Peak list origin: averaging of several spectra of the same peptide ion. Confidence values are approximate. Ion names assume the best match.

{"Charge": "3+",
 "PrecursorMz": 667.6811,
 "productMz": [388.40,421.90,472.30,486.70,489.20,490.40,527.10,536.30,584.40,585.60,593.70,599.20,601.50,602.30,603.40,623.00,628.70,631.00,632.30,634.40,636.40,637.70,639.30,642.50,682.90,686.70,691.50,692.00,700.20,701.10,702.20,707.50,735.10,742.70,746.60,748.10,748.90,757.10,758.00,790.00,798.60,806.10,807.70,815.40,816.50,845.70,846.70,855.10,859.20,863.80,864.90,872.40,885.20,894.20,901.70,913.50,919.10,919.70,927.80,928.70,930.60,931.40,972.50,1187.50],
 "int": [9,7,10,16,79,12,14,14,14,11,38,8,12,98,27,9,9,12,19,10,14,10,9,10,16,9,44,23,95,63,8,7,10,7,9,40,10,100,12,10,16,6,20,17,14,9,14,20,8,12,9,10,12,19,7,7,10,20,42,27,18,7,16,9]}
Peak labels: y(4) (489.20), y(5) (602.30), y(7) (815.40), y(8) (930.60), y(15)²⁺ (894.20), b(8) (972.50), b(8)²⁺ (486.70), b(9)²⁺ (536.30), b(10)²⁺ (593.70), b(12)²⁺ (700.20), b(13)²⁺ (757.10), b(14)²⁺ (807.70), b(15)²⁺ (863.80), b(16)²⁺ (927.80), y(8)-NH3 (913.50), b(12)-H2O²⁺ (691.50), y(4)+i (490.40), y(5)+i (603.40), y(8)+i (931.40)
Peptide candidates:
  LTFSHEEQVDNVLTLQK [0.99]
Mods: none
Monoisotopic mass: 2000.0215 Da
Matched intensity: 53%
Bonds covered: 9 of 16
From protein: Translation initiation factor eIF2B subunit epsilon (tif225, P56287)
Residues: 590-606

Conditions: Material from Schizosaccharomyces pombe was analysed. For these spectra the fragmentation method was CID. Fragment m/z values are accurate only to about 0.5.